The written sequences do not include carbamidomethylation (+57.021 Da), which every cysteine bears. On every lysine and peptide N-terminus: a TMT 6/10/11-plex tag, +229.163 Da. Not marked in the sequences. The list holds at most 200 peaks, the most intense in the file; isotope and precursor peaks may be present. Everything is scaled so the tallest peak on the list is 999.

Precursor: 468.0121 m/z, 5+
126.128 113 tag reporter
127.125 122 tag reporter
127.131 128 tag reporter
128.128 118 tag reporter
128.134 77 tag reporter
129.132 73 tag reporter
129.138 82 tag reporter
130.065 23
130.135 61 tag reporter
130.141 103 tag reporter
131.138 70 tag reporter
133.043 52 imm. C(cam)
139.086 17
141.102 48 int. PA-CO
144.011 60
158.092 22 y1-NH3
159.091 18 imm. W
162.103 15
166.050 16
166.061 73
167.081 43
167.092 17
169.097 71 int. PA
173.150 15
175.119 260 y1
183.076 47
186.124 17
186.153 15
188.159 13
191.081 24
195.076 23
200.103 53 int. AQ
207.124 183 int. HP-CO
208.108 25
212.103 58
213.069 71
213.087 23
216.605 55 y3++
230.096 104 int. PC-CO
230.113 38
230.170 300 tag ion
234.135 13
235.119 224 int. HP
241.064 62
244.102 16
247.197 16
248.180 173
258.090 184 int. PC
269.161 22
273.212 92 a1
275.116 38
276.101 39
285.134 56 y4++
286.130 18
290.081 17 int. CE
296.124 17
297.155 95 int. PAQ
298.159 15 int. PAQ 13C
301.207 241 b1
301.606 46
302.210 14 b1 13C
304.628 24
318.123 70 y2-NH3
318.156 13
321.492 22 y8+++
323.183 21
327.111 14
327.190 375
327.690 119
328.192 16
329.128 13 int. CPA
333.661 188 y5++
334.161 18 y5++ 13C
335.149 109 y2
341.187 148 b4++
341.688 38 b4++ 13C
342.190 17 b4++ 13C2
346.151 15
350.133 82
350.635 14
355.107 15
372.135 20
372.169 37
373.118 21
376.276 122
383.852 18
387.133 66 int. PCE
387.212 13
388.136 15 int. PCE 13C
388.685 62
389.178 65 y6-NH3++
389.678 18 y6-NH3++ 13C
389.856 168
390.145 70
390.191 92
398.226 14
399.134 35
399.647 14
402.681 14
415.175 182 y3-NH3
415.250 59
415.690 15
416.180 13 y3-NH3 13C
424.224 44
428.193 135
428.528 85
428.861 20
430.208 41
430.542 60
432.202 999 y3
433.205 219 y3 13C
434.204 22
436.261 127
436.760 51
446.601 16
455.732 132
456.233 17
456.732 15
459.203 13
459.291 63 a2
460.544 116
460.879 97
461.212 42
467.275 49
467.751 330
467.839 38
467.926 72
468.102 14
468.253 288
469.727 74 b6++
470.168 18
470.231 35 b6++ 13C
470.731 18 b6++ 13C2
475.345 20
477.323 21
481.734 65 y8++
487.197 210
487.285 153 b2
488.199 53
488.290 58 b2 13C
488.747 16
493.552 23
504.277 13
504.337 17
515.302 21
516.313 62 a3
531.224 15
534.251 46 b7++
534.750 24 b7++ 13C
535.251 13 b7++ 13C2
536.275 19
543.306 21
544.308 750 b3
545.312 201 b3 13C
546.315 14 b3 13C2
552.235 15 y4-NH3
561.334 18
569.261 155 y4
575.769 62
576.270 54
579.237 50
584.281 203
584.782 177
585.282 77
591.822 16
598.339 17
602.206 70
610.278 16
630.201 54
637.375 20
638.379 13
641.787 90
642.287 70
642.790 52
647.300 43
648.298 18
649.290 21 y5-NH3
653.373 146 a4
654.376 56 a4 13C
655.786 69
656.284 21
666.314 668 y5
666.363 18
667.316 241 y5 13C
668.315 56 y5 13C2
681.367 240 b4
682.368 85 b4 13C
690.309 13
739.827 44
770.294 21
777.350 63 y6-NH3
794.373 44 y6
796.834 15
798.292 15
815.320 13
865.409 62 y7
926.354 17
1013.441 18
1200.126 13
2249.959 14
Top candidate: AWGHPCEM[+15.9949]CPAQPHPCR
Certainty: 90%
Elemental formula: C95[13C]4H147N30[15N]O27S4
Precursor error: +7.3 ppm
Share of listed intensity explained: 58%
Backbone bonds with an ion: 14 of 16
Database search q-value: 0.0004
Organism: Homo sapiens
Stretches of unproven order: P5-C6, M8-C9

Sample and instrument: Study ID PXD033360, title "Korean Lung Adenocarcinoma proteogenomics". Organism(s): Homo sapiens. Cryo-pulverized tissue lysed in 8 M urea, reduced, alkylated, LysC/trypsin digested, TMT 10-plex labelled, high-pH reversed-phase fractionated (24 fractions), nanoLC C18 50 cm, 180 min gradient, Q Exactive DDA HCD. Experimental condition: material: lung tissue; clinical group: never-smoker lung adenocarcinoma without EGFR or ALK alteration; extract: tryptic peptides, high-pH reversed-phase fraction, global proteome; fraction: 18. The peptides result from digestion with trypsin. The mass spectrometer used was Q Exactive, with HCD as the fragmentation method.